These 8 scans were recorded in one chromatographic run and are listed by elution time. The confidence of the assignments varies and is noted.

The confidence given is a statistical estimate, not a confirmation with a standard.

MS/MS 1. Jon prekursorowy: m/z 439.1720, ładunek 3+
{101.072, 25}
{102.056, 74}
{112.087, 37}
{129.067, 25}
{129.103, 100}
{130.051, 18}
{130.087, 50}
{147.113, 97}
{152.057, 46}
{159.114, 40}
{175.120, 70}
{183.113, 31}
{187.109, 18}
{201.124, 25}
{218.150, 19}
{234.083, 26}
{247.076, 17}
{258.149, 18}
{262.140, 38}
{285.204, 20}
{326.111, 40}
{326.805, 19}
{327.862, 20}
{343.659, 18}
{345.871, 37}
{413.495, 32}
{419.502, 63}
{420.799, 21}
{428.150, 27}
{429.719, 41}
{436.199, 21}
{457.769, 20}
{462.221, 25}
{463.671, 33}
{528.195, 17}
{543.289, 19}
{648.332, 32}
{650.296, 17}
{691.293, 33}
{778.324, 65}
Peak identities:
102.06 → Imm-E
112.09 → Imm-R-NH3
129.10 → y1-H2O
130.09 → y1-NH3
147.11 → y1
234.08 → b3++
262.14 → y2
285.20 → b2
462.22 → y4
Assignment: RKEEEEAEDK, carrying an iron(III) ion in place of three protons (+52.911 Da) at an undetermined site
P(correct): 90%
Other possibilities: none close
Source protein: Calreticulin (CALR, P27797) | Organism: Homo sapiens

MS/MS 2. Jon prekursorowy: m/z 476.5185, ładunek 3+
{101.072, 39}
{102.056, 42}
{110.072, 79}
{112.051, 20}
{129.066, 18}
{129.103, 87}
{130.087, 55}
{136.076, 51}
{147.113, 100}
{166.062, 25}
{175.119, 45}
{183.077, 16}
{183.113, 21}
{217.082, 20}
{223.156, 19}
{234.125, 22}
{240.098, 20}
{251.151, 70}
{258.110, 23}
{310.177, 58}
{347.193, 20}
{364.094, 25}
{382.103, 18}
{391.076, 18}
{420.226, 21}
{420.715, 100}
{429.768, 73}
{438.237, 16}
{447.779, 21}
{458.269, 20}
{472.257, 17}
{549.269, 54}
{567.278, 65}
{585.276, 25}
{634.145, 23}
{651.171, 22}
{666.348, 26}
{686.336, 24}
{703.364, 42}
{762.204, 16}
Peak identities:
101.07 → Imm-Q
102.06 → Imm-E
110.07 → Imm-H
129.10 → y1-H2O
130.09 → y1-NH3
136.08 → Imm-Y
147.11 → y1
183.08 → b2-NH3
310.18 → y2
420.23 → y3-H2O
438.24 → y3
549.27 → y4-H2O
567.28 → y4
634.15 → b5
666.35 → y5
762.20 → b6
Assignment: AQHEDQVEQYK plus an iron(III) ion in place of three protons (+52.911 Da), site not determined
P(correct): 90%
Other possibilities: none close
Source protein: Prelamin-A/C (LMNA, P02545) | Organism: Homo sapiens

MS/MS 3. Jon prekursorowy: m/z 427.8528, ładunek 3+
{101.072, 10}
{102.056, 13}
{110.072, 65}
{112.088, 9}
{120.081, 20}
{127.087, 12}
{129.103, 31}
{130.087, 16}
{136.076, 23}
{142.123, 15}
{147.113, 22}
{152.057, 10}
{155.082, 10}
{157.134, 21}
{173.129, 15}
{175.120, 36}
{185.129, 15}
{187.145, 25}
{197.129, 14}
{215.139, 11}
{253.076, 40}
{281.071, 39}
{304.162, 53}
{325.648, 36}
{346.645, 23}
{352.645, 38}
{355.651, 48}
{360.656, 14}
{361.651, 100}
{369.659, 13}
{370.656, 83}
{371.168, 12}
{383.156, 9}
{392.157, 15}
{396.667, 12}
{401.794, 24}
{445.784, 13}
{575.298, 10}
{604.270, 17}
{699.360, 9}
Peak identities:
102.06 → Imm-E
110.07 → Imm-H
112.09 → Imm-R-NH3
120.08 → Imm-F
175.12 → y1
253.08 → a2
281.07 → b2
304.16 → y2
371.17 → y6++
396.67 → b6++
604.27 → y5
Assignment: C(pyrocam)HFIHNADER
P(correct): 75%
Other possibilities: none close

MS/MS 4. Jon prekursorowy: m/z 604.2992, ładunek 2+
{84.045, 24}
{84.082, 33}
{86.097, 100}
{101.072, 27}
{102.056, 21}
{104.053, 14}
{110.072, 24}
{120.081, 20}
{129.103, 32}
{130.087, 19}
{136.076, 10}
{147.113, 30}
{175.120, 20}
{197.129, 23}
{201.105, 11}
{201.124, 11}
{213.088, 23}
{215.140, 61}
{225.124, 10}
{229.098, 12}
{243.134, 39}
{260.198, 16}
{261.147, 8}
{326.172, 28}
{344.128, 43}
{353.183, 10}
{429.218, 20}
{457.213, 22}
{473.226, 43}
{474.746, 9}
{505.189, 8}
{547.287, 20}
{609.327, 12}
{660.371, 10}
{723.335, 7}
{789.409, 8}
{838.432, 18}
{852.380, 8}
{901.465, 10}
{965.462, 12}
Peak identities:
84.05 → Imm-E-H2O
84.08 → Imm-K-NH3
86.10 → Imm-L/I
102.06 → Imm-E
104.05 → Imm-M
129.10 → y1-H2O
130.09 → y1-NH3
147.11 → y1
215.14 → a2
225.12 → b2-H2O
243.13 → b2
260.20 → y2
723.34 → y6
852.38 → y7
901.47 → y8-CH4SO
965.46 → y8
Assignment: LELEM(ox)NSDLK
P(correct): 99%
Other possibilities: none close
Mods: oxidation on M5 | Molecular formula: C50H86N12O20S | Matched intensity: 50% | Source protein: Small ribosomal subunit protein eS7 (RPS7, P62081) | Organism: Homo sapiens

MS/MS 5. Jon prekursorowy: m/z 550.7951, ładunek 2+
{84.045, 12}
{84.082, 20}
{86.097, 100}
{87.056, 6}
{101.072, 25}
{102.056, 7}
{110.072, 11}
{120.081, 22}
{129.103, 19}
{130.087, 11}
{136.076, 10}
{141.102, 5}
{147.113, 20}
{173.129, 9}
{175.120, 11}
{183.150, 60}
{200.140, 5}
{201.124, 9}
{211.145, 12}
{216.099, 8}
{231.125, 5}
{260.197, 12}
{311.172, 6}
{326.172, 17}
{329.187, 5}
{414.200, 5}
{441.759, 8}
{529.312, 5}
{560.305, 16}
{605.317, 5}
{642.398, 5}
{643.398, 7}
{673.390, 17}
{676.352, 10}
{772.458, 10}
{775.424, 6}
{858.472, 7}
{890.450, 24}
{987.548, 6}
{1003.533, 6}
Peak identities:
84.05 → Imm-E-H2O
84.08 → Imm-K-NH3
86.10 → Imm-L/I
102.06 → Imm-E
129.10 → y1-H2O
130.09 → y1-NH3
147.11 → y1
183.15 → a2
211.15 → b2
260.20 → y2
326.17 → b3
605.32 → y5
676.35 → y6
775.42 → y7
890.45 → y8
1003.53 → y9
Assignment: PIDVATDEIK
P(correct): 99%
Other possibilities: none close
Mods: none | Molecular formula: C48H81N11O18 | Matched intensity: 61% | Source protein: Dedicator of cytokinesis protein 11 (DOCK11, Q5JSL3) | Organism: Homo sapiens

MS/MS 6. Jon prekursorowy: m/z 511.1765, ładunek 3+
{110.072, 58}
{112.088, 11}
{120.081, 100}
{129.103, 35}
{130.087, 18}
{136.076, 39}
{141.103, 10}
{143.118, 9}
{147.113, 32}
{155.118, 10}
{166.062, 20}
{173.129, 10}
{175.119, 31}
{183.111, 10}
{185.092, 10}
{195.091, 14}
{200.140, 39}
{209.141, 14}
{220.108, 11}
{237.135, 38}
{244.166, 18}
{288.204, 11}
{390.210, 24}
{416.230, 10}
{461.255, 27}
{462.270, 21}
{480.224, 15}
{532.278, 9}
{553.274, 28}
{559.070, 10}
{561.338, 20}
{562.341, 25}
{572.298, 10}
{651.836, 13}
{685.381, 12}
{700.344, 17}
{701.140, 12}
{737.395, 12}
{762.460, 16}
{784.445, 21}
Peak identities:
112.09 → Imm-R-NH3
120.08 → Imm-F
136.08 → Imm-Y
175.12 → y1
390.21 → y3
553.27 → y4
559.07 → b4
700.34 → y5
701.14 → b6
Assignment: EM(ox)NDAAMFYTNR with an iron(III) ion in place of three protons (+52.911 Da) (unlocalised)
P(correct): 85%
Other possibilities: EMNDAAM(ox)FYTNR and an iron(III) ion in place of three protons (+52.911 Da), position not fixed by the fragments (confidence 5%)
Positional isomers that this scan does not fully resolve.
Source protein: Adenylyl cyclase-associated protein 1 (CAP1, Q01518) | Organism: Homo sapiens

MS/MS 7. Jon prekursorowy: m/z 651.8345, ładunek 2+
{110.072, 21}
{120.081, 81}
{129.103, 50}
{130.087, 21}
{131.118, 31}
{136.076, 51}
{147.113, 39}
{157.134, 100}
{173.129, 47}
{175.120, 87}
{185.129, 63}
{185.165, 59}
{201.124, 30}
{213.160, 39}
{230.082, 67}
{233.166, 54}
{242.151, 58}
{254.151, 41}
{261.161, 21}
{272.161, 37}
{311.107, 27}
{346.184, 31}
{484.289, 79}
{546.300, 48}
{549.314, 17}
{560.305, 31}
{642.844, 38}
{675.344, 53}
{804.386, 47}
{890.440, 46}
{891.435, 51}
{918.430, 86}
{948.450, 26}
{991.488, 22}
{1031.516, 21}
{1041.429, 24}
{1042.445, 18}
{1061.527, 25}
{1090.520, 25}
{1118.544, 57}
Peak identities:
157.13 → a2
173.13 → int LS-CO
175.12 → y1
185.13 → b2
201.12 → int LS
254.15 → b3-H2O
272.16 → b3
346.18 → y3
546.30 → y5
675.34 → y6
804.39 → y7
918.43 → y8
1031.52 → y9
1118.54 → y10
Assignment: ALSLNEESLGNR
P(correct): 99%
Other possibilities: none close
Mods: none | Molecular formula: C53H91N17O21 | Matched intensity: 42% | Source protein: Eukaryotic translation initiation factor 4B (EIF4B, P23588) | Organism: Homo sapiens

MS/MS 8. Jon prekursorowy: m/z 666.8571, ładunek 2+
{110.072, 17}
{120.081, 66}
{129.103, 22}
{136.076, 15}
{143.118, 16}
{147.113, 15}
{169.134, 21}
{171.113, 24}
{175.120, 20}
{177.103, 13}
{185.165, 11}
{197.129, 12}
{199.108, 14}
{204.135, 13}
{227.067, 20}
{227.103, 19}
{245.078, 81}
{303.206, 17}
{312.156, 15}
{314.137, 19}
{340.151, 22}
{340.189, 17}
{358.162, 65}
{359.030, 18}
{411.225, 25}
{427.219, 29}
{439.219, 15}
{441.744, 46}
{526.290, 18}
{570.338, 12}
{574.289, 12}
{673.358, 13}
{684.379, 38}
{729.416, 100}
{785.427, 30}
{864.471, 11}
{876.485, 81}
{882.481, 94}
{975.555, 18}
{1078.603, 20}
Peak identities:
120.08 → Imm-F
129.10 → y1-H2O
147.11 → y1
204.14 → y2
227.07 → b2-H2O
245.08 → b2
303.21 → y3
314.14 → int PSE
340.15 → b3-H2O
358.16 → b3
427.22 → int PSEI
439.22 → b4-H2O
526.29 → int PSEIV
729.42 → y7
876.49 → y8
975.56 → y9
Assignment: EDLVFPSEIVGK
P(correct): 99%
Other possibilities: none close
Mods: none | Molecular formula: C61H97N13O20 | Matched intensity: 53% | Source protein: Small ribosomal subunit protein eS7 (RPS7, P62081) | Organism: Homo sapiens

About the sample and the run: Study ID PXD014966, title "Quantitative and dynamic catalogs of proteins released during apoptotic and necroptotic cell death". organism=Homo sapiens. Urea denaturation and sonication, DTT reduction, iodoacetamide alkylation, LysC/trypsin overnight digestion, C18 StageTip cleanup; label-free LC-MS/MS on Orbitrap instruments. Recorded for this sample: time: 3 h; method: label-free. The proteins underwent trypsin digestion. Fragmentation | HCD.